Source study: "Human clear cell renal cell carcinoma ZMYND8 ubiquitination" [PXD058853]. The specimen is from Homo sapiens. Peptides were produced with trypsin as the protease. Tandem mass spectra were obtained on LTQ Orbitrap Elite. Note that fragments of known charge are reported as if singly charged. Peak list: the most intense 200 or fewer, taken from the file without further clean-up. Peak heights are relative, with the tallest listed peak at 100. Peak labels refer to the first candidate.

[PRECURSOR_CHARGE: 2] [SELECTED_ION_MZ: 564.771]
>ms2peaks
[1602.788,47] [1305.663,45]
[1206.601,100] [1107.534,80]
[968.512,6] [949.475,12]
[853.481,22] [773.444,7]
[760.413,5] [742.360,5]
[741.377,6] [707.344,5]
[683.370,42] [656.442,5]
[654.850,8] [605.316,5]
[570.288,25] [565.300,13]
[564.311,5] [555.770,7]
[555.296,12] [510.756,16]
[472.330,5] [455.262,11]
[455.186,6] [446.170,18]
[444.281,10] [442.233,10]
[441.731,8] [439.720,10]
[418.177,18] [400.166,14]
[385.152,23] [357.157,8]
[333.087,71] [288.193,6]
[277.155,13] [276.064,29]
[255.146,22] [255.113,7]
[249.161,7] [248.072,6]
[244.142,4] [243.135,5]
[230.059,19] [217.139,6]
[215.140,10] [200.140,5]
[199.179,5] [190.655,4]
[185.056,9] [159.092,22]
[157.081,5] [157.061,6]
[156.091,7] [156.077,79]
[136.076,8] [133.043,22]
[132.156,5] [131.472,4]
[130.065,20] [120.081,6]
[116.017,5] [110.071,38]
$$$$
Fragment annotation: y1 = 156.077, y2 = 255.146, y4 = 455.262, y5 = 570.288, y6 = 683.370, y8 = 853.481, y9 = 968.512, b2 = 276.064, b3 = 333.087, b4 = 446.170, a1 = 133.043, a2 = 248.072, a4 = 418.177, precursor-H2O++ = 555.770, immonium H = 110.071, y1 isotope = 157.081
Best match: C[+57.0215]DGLIDSLVH [0.99]
Modifications: carbamidomethylation on C1
Bond coverage: 8 of 9
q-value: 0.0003
Protein match: Plakophilin-2 (PKP2, Q99959)
Position in protein: 579-588
Species: Homo sapiens
Measured neutral mass: 1127.527 Da
Stretches of unproven order: S7-L8